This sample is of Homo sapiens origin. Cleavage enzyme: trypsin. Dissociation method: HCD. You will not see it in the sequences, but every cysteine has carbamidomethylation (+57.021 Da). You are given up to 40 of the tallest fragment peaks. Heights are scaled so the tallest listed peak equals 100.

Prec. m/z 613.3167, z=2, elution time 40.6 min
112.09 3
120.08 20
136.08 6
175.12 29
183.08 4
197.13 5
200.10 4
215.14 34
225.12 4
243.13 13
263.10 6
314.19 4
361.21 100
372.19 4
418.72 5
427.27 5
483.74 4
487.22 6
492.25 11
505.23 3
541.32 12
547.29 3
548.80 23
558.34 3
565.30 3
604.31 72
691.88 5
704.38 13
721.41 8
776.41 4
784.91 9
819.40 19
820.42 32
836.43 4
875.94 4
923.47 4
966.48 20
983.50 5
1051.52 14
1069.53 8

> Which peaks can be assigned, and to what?
- 175.12: y1 +R
- 558.34: y4 +NLR
- 721.41: y5 +Y
- 361.21: y5++
- 836.43: y6 +D
- 418.72: y6++
- 983.50: y7 +F
- 492.25: y7++
- 548.80: y8++ +L
- 243.13: b2 +EL
- 505.23: b4 +FD
- 1051.52: b8
- 314.19: y2-NH3
- 427.27: y3-NH3
- 541.32: y4-NH3
- 704.38: y5-NH3
- 819.40: y6-NH3
- 966.48: y7-NH3
- 483.74: y7-NH3++
- 225.12: b2-H2O
- 372.19: b3-H2O
- 487.22: b4-H2O
- 215.14: a2
- 604.31: prec-H2O++
- 263.10: internal-FD
- 547.29: internal-YNLR
- 112.09: immonium R-NH3
- 120.08: immonium F
- 136.08: immonium Y

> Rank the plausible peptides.
ELFDYNLRR
Match probability: 99%

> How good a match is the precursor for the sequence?
m/z calculated: 613.3198. Resulting error: -5.1 ppm.

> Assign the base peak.
Identity of m/z 361.21: y5++ - the last 5 residues (YNLRR), charge 2+.

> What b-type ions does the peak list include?
b2, b4 and b8.

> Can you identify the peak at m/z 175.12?
You are looking at y1 at m/z 175.12, which corresponds to the last residue (R), charge 1+.